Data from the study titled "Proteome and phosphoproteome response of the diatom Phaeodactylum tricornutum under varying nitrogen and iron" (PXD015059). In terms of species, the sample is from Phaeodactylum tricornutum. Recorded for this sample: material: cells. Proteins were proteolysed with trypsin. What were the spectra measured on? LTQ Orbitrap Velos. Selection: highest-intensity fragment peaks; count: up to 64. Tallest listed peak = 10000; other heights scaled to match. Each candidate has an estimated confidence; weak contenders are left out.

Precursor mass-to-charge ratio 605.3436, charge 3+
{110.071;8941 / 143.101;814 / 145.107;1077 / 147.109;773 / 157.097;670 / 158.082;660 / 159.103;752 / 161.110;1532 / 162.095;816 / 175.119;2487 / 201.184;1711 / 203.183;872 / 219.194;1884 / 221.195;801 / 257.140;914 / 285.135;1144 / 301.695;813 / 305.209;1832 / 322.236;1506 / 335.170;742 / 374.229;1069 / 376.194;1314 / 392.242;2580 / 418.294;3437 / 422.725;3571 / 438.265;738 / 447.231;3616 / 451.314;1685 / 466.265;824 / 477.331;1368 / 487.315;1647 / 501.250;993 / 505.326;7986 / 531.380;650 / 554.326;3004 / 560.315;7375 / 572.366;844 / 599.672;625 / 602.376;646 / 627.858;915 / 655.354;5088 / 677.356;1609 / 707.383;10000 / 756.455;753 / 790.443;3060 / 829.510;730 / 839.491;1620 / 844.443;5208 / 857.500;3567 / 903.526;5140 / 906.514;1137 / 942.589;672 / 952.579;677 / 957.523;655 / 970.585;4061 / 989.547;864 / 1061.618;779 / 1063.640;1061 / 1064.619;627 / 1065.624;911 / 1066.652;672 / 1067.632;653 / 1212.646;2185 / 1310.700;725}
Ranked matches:
  [+304.2054]-SLPPGTIHFIAGSGR (99%)
Modifications: an iTRAQ 8-plex tag on the N-terminus
Monoisotopic mass: 1813.0153 Da
Precursor error: -3.5 ppm
Bonds covered: 11 of 14
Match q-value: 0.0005
Protein: Succinate-semialdehyde dehydrogenase, mitochondrial (PTTT1_LOCUS54168, A0A8J9SK76)
Taxon: Phaeodactylum tricornutum
Observed mass: 1813.009 Da
Order not shown by the fragments: P4-G5, G12-G14
Annotated peaks:
707.38 y7+
110.07 H immonium
505.33 b2+
560.32 y6+
844.44 y8+
655.35 y13++
970.59 b7+
447.23 y5+
422.73 y8++
857.50 b6+
554.33 b8++
392.24 b1+
175.12 y1+
1212.65 y12+
487.32 b2-H2O+
839.49 b6-H2O+
477.33 a2+
376.19 y4+
285.14 int(HF)
627.86 b9++
257.14 int(HF-CO)
466.27 int(PPGTI)
756.46 b5+
829.51 a6+
952.58 b7-H2O+
942.59 a7+
957.52 y9+
602.38 b3+
599.67 prec-NH3+++